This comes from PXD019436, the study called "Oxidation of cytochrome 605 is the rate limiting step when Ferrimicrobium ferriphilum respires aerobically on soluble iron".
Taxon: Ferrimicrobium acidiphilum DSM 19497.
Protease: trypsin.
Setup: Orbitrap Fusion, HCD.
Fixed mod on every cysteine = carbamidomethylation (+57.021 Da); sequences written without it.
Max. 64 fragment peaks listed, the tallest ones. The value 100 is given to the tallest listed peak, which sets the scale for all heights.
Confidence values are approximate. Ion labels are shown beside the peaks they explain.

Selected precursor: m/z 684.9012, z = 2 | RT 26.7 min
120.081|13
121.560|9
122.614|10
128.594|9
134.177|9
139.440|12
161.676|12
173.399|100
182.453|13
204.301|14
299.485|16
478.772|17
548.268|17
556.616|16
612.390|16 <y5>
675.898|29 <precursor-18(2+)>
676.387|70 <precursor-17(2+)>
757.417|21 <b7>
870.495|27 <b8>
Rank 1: RLTAVSELPLNR
Assignment confidence: tentative, 60%
Neutral mass: 1367.788 Da